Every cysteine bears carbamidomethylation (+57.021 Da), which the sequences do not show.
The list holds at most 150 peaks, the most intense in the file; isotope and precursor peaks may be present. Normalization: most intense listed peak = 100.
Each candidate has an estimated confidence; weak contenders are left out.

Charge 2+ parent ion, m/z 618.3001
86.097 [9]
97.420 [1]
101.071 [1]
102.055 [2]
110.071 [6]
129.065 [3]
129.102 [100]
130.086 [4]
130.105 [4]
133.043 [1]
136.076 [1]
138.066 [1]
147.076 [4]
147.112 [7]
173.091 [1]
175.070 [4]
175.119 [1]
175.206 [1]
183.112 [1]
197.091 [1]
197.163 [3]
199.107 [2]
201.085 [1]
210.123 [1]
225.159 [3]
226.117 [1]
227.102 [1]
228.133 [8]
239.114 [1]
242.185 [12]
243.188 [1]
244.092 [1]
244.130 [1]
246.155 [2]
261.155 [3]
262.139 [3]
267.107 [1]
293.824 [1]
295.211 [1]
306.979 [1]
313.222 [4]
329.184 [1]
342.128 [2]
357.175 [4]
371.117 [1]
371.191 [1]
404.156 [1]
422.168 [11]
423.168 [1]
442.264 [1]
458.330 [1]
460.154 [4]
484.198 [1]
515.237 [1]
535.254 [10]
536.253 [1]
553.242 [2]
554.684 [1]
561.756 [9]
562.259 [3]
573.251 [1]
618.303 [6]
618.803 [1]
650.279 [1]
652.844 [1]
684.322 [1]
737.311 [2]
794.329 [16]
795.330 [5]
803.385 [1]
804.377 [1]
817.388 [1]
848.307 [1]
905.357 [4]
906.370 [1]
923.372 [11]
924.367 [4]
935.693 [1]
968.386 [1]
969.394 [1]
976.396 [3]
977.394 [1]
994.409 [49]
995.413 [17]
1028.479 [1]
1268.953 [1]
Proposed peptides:
1. LKAEGSDLCDK, 0.99
PTMs: only the fixed ones
Elemental formula: C50H86N14O20S
Calculated monoisotopic mass: 1234.5864 Da
Mass error: -0.6 ppm
Matched intensity: 80%
Bond coverage: 10 of 10
Precursor neutral mass: 1234.586 Da
Residues the ladder does not order: none
Ion assignments: 86.10 -> imm(L/I), 102.06 -> imm(E), 129.10 -> y1-H2O, 130.09 -> y1-NH3, 130.11 -> y1-H2O isotope, 133.04 -> imm(C(cam)), 147.11 -> y1, 173.09 -> int. AE-CO, 201.09 -> int. AE, 225.16 -> b2-NH3, 242.19 -> b2, 243.19 -> b2 isotope, 244.13 -> y2-H2O, 262.14 -> y2, 295.21 -> b3-H2O, 313.22 -> b3, 329.18 -> int. KAE, 404.16 -> y3-H2O, 422.17 -> y3, 423.17 -> y3 isotope, 442.26 -> b4, 535.25 -> y4, 536.25 -> y4 isotope, 553.24 -> y10-NH3^2+, 561.76 -> y10^2+, 562.26 -> y10^2+ isotope, 618.30 -> prec^2+, 618.80 -> prec^2+ isotope, 650.28 -> y5, 684.32 -> b7-NH3, 737.31 -> y6, 794.33 -> y7, 795.33 -> y7 isotope, 905.36 -> y8-H2O, 906.37 -> y8-H2O isotope, 923.37 -> y8, 924.37 -> y8 isotope, 976.40 -> y9-H2O, 977.39 -> y9-H2O isotope, 994.41 -> y9, 995.41 -> y9 isotope

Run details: Origin (species): Xenopus tropicalis. Sample conditions: material: whole embryo lysate, soluble fraction; genotype: wild type; treatment: uninjected control; time: stage 10. Which instrument? LTQ Orbitrap Elite.